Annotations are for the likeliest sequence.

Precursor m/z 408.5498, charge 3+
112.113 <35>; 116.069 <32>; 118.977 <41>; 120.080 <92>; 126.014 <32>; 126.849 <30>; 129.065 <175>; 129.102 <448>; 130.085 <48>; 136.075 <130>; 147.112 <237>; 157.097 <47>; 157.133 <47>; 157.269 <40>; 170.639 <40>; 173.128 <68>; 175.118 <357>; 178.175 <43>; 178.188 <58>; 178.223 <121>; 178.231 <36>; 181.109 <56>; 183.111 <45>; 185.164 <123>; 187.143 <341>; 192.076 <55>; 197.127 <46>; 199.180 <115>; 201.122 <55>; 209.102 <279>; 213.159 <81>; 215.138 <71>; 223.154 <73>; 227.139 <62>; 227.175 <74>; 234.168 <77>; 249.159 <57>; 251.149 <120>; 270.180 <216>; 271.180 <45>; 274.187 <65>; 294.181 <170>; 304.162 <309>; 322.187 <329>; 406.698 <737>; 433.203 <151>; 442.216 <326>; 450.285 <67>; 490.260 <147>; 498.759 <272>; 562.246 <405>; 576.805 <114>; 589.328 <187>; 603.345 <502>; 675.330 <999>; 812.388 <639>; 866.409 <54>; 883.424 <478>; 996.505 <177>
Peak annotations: 129.07 -> b2 | 129.10 -> int GV-CO | 157.10 -> int GV | 175.12 -> y1 | 181.11 -> int AH-CO | 185.16 -> int VL-CO | 209.10 -> int AH | 213.16 -> int VL | 223.15 -> int HL-CO | 251.15 -> int HL | 270.18 -> int GVL | 304.16 -> y2 | 322.19 -> int LAH | 406.70 -> y6^2 | 433.20 -> y3 | 442.22 -> y7^2 | 498.76 -> y8^2 | 562.25 -> y4 | 576.81 -> y10^2 | 675.33 -> y5 | 812.39 -> y6 | 883.42 -> y7 | 996.51 -> y8
Best hit: AGVLAHLEEER (near certain)
Mods: none
Molecular formula: C52H86N16O18
Precursor mass error: -2.5 ppm
Explained intensity: 67%
Backbone bonds with an ion: 10 of 10
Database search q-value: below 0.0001
Neutral mass: 1222.628 Da
Stretches of unproven order: none

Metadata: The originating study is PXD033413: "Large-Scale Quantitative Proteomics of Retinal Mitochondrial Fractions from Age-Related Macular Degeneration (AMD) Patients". Organism of origin: Homo sapiens. Experimental condition: material: retinal pigment epithelium, organelle-enriched fraction; clinical group: no AMD (Minnesota Grading System stage 1). The proteins underwent trypsin digestion. Instrument = Orbitrap Fusion Lumos.